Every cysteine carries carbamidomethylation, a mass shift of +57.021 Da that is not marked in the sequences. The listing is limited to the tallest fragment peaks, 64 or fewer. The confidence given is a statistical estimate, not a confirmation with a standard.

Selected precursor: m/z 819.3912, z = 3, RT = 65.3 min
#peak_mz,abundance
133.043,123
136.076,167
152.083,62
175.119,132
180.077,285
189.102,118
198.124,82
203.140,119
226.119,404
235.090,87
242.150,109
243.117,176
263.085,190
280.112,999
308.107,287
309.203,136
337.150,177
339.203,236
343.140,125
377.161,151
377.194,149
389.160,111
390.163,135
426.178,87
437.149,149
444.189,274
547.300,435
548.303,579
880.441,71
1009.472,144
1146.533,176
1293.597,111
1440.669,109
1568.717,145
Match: CFEPQLLQFFHENEIWYR (confident, 99%)
Chemical formula: C116H158N28O30S
Monoisotopic mass: 2455.1419 Da
Error: +4.0 ppm
Matched intensity: 41%
Bonds covered: 8 of 17
From protein: Coagulation factor XII (F12, F7DGR1)
Location: 135-152
Taxon: Equus caballus
Measured neutral mass: 2455.152 Da
Order taken from the database: C1-F2, P4-L7, E12-Y17
Explained peaks:
y(1): 175.119
y(7): 1009.472
y(8): 1146.533
y(9): 1293.597
y(10): 1440.669
y(11): 1568.717
b(2): 308.107
b(3): 437.149
a(1): 133.043
a(2): 280.112
int(PQL): 339.203
imm Y: 136.076

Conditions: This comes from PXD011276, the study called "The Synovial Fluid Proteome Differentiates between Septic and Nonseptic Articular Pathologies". The sample was obtained from Equus caballus. The digesting enzyme was trypsin. Spectrometer: Q Exactive.